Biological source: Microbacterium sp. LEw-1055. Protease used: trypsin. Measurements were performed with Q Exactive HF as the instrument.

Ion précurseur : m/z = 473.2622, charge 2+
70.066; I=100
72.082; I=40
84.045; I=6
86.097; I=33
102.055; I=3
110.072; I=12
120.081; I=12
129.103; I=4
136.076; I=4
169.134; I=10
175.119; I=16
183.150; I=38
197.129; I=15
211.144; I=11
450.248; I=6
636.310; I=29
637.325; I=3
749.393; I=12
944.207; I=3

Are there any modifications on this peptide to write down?
No, nothing to report.

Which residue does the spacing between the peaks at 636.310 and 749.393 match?
The spacing comes out at 113.083. That corresponds to leucine or isoleucine (L/I), residue mass 113.084.

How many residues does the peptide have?
Number of residues: 9.

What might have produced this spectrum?
VPLGEAFGR (prob. 99%)

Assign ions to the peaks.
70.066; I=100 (P immonium)
72.082; I=40 (V immonium)
84.045; I=6 (E-H2O immonium)
86.097; I=33 (L/I immonium)
102.055; I=3 (E immonium)
110.072; I=12 (unassigned)
120.081; I=12 (F immonium)
129.103; I=4 (unassigned)
136.076; I=4 (unassigned)
169.134; I=10 (a(2))
175.119; I=16 (y(1))
183.150; I=38 (int. PL-CO)
197.129; I=15 (b(2))
211.144; I=11 (int. PL)
450.248; I=6 (y(4))
636.310; I=29 (y(6))
637.325; I=3 (unassigned)
749.393; I=12 (y(7))
944.207; I=3 (unassigned)

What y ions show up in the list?
y1, y4, y6 and y7.

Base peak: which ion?
m/z: 70.066 | Ion: P immonium | Description: the immonium ion of proline

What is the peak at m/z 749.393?
The peak at m/z 749.393 is y(7): the last 7 residues (LGEAFGR), charge 1+.

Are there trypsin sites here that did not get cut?
Missed sites: 0.